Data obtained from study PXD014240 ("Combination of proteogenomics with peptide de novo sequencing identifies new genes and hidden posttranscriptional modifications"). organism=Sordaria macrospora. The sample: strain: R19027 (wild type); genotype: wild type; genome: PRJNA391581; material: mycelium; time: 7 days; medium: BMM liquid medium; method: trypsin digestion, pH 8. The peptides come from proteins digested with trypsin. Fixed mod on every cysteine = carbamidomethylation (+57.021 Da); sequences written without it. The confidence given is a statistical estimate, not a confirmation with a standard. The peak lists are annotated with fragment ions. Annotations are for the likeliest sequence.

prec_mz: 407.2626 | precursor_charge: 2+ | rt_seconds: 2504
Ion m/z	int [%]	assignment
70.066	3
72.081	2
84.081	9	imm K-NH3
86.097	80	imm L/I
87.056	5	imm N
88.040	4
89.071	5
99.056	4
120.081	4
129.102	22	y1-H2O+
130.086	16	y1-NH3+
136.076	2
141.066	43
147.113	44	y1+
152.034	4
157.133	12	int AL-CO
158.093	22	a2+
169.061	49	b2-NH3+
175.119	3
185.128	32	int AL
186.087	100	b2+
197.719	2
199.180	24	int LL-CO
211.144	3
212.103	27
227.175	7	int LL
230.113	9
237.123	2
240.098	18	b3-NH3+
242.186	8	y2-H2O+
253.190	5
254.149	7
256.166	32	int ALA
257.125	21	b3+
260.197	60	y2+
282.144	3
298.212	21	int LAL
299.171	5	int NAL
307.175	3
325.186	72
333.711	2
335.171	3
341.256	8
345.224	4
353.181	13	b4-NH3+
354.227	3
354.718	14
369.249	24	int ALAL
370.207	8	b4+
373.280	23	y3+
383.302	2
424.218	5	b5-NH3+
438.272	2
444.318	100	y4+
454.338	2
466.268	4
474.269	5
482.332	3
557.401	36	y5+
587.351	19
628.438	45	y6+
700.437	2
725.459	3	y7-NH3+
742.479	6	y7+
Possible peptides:
* ANALALLK (very high)
Modified residues: none; Calculated mass: 812.5120 Da; Mass error: -1.6 ppm; Cleavages seen: 7 of 7; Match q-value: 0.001; Protein: Large ribosomal subunit protein uL4 C-terminal domain-containing protein (SMACR_02606, A0A8S9A057); Precursor neutral mass: 812.511 Da